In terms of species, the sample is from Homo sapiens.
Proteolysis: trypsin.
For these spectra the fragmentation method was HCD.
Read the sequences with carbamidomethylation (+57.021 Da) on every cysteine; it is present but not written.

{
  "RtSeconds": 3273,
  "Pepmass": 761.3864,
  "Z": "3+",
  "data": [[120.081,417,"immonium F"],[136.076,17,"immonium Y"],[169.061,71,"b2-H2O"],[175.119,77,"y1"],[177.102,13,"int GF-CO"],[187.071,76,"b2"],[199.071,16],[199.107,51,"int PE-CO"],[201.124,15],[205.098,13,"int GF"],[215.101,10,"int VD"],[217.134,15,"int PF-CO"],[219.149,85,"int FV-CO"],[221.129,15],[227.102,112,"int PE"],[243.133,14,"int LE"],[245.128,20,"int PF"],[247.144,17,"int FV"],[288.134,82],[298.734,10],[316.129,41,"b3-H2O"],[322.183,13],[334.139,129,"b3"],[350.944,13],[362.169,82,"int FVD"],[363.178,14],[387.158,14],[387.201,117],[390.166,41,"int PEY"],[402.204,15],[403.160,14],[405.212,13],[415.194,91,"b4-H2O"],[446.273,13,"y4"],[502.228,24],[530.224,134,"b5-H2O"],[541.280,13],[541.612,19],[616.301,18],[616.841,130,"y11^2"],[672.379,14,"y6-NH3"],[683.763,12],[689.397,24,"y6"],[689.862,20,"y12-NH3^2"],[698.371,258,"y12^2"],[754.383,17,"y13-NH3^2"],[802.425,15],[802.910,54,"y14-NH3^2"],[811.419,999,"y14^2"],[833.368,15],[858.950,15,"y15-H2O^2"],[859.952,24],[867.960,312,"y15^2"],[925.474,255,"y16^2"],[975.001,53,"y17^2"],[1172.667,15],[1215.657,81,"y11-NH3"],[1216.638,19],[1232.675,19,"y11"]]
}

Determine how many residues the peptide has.
20 residues long.

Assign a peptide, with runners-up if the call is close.
EGFVDLPEYPFGLESRVATR
Estimated probability: 99%

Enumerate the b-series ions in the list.
b2 and b3.

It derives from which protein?
S-methylmethionine--homocysteine S-methyltransferase BHMT2 (BHMT2, Q9H2M3), residues 250 to 269.

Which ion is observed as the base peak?
m/z 811.419 is y14^2: the last 14 residues (PEYPFGLESRVATR), charge 2+.

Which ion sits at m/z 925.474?
That's y16^2 at m/z 925.474, in other words the last 16 residues (DLPEYPFGLESRVATR), charge 2+.